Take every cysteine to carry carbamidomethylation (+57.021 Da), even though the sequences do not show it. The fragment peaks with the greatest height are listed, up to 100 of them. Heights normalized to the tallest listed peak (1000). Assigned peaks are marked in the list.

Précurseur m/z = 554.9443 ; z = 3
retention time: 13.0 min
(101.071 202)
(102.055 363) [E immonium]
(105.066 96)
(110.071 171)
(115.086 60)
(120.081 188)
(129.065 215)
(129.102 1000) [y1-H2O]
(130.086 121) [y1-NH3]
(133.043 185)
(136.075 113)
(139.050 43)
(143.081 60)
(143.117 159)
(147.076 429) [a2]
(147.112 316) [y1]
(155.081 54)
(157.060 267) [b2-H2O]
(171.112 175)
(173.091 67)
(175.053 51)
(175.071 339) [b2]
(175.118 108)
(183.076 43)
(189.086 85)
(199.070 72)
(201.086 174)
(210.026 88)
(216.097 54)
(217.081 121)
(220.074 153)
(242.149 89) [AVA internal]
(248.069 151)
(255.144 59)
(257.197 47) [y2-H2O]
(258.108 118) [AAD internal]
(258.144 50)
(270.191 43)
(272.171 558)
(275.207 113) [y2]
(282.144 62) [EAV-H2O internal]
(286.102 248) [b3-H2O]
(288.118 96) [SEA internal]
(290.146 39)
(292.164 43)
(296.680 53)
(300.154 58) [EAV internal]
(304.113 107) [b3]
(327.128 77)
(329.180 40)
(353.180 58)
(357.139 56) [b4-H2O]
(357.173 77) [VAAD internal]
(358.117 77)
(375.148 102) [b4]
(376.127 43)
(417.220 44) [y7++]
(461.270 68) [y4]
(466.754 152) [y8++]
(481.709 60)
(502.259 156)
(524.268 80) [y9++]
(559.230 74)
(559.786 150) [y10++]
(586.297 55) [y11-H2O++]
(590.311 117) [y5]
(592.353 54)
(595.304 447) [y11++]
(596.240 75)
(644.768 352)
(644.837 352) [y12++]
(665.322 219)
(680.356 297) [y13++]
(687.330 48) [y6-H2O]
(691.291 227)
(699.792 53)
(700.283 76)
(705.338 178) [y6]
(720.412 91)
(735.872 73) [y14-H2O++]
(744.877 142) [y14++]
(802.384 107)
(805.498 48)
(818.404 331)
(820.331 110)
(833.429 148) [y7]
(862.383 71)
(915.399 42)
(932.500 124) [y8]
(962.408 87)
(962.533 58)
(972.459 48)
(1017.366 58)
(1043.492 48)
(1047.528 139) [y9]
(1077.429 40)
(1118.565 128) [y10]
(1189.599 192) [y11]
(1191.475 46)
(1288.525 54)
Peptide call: SSEAVAADVKDEGEKK (99%)
Molecular formula: C68H115N19O29 | Calculated monoisotopic mass: 1661.8108 Da | Error: +0.2 ppm | Explained intensity: 51% | Bonds covered: 13 of 15 | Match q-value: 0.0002 | Residues the ladder does not order: G13-E14

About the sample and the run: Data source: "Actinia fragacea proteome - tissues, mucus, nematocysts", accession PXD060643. Origin (species): Actinia fragacea. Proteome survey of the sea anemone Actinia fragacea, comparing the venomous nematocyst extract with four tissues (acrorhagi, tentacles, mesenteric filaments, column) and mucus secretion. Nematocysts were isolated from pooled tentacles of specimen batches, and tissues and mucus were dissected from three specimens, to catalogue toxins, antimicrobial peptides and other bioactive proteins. Recorded for this sample: extract: SDT buffer protein extract, trypsin digest. Protease for the digest: trypsin. Spectra from Q Exactive HF.